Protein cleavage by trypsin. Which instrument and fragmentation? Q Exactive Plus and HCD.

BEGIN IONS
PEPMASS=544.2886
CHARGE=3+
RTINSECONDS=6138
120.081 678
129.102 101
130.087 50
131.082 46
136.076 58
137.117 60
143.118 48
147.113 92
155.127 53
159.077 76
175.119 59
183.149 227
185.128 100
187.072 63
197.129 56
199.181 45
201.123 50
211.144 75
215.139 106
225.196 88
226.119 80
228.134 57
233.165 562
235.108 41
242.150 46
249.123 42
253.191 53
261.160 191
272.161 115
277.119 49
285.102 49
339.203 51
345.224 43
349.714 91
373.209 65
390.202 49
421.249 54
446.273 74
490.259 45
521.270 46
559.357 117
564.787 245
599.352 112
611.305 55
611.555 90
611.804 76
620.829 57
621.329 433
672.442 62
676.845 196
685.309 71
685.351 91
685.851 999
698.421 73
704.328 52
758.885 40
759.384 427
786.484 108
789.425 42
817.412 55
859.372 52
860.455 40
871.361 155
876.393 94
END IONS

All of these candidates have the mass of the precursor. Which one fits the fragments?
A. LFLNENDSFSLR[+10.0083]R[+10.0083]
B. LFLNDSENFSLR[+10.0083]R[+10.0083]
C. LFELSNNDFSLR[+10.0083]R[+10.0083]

Option C. Matching b and y ions: 6 for A, 6 for B and 10 for C.

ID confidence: secure
Assigned peaks: 120.081 [immonium F] | 185.128 [y1] | 201.123 [int. LS] | 233.165 [a2] | 235.108 [int. FS] | 249.123 [int. FE-CO] | 261.160 [b2] | 277.119 [int. FE] | 349.714 [y5^2] | 390.202 [b3] | 521.270 [y8^2] | 564.787 [y9^2] | 621.329 [y10^2] | 676.845 [y11-H2O^2] | 685.851 [y11^2] | 698.421 [y5] | 759.384 [y12^2]